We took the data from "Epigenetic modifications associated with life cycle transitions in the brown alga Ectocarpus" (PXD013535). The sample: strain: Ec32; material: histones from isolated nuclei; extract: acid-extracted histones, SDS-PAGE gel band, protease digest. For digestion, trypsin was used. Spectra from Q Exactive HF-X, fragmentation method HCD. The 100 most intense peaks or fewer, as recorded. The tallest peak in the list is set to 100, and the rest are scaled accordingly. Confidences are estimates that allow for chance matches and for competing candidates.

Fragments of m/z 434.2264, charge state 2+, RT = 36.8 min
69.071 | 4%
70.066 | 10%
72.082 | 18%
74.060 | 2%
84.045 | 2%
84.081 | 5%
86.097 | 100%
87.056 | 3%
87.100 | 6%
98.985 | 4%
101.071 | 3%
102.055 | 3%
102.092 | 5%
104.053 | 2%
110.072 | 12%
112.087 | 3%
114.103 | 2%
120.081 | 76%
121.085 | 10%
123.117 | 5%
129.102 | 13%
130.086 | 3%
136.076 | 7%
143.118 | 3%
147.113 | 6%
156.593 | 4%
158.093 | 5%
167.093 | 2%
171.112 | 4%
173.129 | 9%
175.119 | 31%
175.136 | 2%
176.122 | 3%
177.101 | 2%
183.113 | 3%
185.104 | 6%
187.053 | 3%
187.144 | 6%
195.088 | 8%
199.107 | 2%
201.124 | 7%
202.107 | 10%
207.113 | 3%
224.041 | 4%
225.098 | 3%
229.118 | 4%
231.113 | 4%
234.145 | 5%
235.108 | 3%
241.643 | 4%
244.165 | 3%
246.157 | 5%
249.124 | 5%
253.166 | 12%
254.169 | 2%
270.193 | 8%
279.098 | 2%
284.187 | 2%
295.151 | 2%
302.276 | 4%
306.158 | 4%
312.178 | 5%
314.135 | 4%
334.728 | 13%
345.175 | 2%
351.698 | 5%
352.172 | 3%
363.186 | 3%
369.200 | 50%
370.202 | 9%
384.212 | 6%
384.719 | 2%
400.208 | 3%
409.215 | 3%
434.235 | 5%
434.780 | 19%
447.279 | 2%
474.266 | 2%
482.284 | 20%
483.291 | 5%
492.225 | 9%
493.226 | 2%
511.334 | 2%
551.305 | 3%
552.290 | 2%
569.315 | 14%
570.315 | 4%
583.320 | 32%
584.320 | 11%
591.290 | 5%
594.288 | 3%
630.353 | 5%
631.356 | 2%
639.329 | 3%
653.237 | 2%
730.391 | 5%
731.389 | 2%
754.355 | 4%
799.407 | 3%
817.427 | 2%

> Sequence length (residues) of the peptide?
Its length is 7 residues.

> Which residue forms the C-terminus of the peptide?
It is lysine (K).

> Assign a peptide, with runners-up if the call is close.
IDYLESK
Reliability: strong

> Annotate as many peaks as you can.
E-H2O immonium (84.045); K-NH3 immonium (84.081); L/I immonium (86.097); L/I immonium isotope (87.100); E immonium (102.055); y1-H2O (129.102); y1-NH3 (130.086); Y immonium (136.076); y1 (147.113); a2 (201.124); b2 (229.118); y2 (234.145); y3-H2O (345.175); y3 (363.186); int. YLES (493.226); y5 (639.329); y6 (754.355)

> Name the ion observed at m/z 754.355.
For m/z 754.355, the assignment is y6: the last 6 residues (DYLESK), charge 1+.

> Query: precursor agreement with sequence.
Calc. m/z 434.2266, error -0.3 ppm.